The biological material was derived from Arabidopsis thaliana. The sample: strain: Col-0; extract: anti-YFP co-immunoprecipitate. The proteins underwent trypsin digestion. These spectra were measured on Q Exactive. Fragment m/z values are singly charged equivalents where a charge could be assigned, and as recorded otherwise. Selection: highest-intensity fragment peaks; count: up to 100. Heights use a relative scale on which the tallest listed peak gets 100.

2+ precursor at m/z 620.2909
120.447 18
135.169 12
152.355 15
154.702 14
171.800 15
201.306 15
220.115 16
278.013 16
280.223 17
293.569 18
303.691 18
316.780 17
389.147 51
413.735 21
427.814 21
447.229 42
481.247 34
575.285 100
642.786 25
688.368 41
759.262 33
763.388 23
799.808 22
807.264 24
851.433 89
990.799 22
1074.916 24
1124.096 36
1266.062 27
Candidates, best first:
1) MEQYIQGQSR	90%
Mods: none; Chemical formula: C51H82N16O18S; Calculated mass: 1238.5714 Da; Precursor error: -3.3 ppm; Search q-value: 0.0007; Order not fixed by the main ion series: M1-Q3, G7-R10
Fragment assignments: y4 (447.229) | y5 (575.285) | y6 (688.368) | y7 (851.433) | b3 (389.147) | y8-H2O++ (481.247)